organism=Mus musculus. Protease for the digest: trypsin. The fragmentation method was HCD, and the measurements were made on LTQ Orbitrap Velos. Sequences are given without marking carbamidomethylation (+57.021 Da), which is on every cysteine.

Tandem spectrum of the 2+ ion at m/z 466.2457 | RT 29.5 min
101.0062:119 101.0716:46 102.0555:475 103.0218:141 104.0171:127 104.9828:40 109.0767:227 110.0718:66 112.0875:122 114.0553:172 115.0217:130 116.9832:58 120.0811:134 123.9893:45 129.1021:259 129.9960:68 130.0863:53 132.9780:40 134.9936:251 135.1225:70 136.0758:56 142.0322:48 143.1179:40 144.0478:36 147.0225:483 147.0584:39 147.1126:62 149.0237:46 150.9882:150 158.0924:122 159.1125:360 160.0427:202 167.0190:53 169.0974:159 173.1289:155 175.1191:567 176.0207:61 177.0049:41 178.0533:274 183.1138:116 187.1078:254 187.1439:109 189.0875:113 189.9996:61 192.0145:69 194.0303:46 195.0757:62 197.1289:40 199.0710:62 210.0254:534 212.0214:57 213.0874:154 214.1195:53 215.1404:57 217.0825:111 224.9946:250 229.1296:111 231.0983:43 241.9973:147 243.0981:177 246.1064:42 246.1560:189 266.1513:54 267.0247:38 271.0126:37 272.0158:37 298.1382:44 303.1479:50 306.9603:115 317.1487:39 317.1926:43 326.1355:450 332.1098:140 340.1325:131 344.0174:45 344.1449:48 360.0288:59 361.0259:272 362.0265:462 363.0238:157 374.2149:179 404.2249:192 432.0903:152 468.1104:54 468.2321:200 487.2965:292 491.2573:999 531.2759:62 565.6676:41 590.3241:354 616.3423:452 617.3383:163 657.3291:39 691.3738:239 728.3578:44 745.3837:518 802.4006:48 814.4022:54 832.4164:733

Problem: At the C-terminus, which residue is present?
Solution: Arginine, symbol R.

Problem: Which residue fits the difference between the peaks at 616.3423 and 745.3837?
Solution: That is a gap of 129.0414, so it matches glutamate (E) (residue mass 129.0426).

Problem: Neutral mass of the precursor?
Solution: That works out to 930.477 Da: (m/z − 1.00728) × 2.

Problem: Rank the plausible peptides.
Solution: VSEELQAR, probability 99%

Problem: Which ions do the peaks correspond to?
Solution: 101.07 is immonium Q; 102.06 is immonium E; 112.09 is immonium R-NH3; 158.09 is y1-NH3; 159.11 is a2; 169.10 is b2-H2O; 175.12 is y1; 187.11 is b2; 229.13 is y2-NH3; 246.16 is y2; 298.14 is b3-H2O; 374.21 is y3; 487.30 is y4; 616.34 is y5; 728.36 is y6-NH3; 745.38 is y6; 814.40 is y7-H2O; 832.42 is y7